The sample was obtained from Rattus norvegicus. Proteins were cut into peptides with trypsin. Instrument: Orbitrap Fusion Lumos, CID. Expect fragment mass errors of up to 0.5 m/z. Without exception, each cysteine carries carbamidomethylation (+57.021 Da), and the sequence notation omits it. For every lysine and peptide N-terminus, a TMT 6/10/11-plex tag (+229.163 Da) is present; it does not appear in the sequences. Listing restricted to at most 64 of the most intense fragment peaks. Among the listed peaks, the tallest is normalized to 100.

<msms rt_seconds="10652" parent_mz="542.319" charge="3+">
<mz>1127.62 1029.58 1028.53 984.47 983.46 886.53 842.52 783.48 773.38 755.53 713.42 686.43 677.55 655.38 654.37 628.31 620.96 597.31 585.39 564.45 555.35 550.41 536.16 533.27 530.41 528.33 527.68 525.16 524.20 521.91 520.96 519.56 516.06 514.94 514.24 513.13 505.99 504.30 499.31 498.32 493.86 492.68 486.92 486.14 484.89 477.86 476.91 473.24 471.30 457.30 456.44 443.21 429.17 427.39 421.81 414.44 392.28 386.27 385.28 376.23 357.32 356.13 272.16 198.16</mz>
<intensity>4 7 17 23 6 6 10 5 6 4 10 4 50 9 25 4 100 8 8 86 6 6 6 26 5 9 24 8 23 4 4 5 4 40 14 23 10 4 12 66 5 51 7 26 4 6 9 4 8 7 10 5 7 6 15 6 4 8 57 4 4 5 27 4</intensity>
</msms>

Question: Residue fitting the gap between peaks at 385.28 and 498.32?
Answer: Observed 113.04, residue mass 113.08, matched to leucine or isoleucine (L/I).

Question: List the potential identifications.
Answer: ILEQEEGVLLPR
Certainty: 0.99

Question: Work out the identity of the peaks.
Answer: y2 (272.16), y3 (385.28), y4 (498.32), y5 (597.31), y6 (654.37), y7 (783.48), y7 2+ (392.28), y9 2+ (520.96), b2 (456.44), b4 (713.42), b5 (842.52), b5 2+ (421.81), b6 2+ (486.14), b7 (1028.53), b7 2+ (514.94), b8 (1127.62), b8 2+ (564.45), b9 2+ (620.96), b10 2+ (677.55), b7-H2O 2+ (505.99), b8-H2O 2+ (555.35), y3 M+1 (386.27), y4 M+1 (499.31), y6 M+1 (655.38), b7 M+1 (1029.58)

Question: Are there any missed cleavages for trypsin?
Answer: No missed sites.

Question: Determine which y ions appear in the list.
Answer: y2, y3, y4, y5, y6, y7 and y9.

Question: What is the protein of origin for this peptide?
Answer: 5-oxoprolinase (Oplah, P97608), residues 54 to 65.

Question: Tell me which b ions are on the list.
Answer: b2, b4, b5, b6, b7, b8, b9 and b10.